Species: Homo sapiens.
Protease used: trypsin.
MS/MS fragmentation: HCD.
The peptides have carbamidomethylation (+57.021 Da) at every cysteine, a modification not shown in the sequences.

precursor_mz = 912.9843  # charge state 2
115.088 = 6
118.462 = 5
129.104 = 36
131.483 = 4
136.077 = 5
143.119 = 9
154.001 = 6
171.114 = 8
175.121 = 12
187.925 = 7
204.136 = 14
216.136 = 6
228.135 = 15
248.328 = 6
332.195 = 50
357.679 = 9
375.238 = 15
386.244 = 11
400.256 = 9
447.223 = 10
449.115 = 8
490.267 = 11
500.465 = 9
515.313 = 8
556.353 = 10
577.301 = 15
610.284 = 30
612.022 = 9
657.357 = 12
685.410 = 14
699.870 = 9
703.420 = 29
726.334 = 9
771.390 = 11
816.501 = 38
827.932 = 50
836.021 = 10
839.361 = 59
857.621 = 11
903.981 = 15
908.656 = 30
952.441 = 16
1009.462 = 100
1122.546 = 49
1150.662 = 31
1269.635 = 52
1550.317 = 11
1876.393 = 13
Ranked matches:
  AVIGSKFIGIGGDYDGAGK, very strong
Mass error: +6.7 ppm
Organism: Homo sapiens
Neutral mass: 1823.954 Da
Order not shown by the fragments: A1-V2, G4-K6, G11-D13, G16-A17, G18-K19
Annotation:
mz,ion
204.14,y2+
332.20,y4+
447.22,y5+
610.28,y6+
839.36,y9+
952.44,y10+
1009.46,y11+
1122.55,y12+
1269.64,y13+
771.39,y16++
827.93,y17++
171.11,b2+
556.35,b6+
703.42,b7+
816.50,b8+
129.10,y1-H2O+
685.41,b7-H2O+
143.12,a2+
903.98,parent-H2O++
216.14,internal SK
228.14,internal GIG
386.24,internal IGSK
136.08,imm Y